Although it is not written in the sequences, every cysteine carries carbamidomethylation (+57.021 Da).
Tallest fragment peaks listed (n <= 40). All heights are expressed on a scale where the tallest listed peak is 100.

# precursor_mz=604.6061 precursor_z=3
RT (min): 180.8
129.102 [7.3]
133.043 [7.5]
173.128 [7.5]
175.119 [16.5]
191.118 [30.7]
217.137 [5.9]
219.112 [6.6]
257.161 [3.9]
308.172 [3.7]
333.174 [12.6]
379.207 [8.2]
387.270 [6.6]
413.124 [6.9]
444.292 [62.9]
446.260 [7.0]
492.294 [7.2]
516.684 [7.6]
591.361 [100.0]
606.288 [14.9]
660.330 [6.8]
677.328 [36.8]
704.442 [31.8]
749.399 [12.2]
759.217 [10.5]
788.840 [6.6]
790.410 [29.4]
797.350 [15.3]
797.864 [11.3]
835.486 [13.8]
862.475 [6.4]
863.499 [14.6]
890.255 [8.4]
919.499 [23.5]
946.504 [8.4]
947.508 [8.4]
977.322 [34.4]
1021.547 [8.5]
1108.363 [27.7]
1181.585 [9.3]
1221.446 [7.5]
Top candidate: AFCDHCGEMLFGLVR
Reliability: confident
Also possible: none
Modifications: only the fixed ones | Formula: C78H118N22O22S3 | Mass error: +0.6 ppm | Bond coverage: 9 of 14 | Source protein: Serine/threonine-protein kinase D2 (PRKD2, Q9BZL6) | Measured neutral mass: 1810.796 Da
Fragment assignments:
- y5, 591.36
- y4, 444.29
- b8, 977.32
- y6, 704.44
- a2, 191.12
- b9, 1108.36
- y1, 175.12
- y13^2, 797.35
- y7, 835.49
- y10, 1181.59
- y9, 1021.55
- y8-NH3, 947.51
- immonium C(cam), 133.04
- b10, 1221.45
- int. CDH, 413.12
- b2, 219.11
- y13-NH3^2, 788.84
- y3, 387.27
- y2-NH3, 257.16

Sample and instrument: The sample was taken from Homo sapiens. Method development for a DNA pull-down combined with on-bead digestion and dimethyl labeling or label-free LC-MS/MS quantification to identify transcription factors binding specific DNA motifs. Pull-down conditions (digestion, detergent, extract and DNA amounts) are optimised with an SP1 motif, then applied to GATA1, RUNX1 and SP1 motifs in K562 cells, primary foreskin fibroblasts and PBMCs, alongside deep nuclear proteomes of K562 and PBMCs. The sample: material: peripheral blood mononuclear cell nuclear extract; treatment: none (nuclear proteome); extract: nuclear extract, FASP digest; method: label-free, SAX fractionation; fraction: SAX pH 5. Fragmentation was carried out by HCD.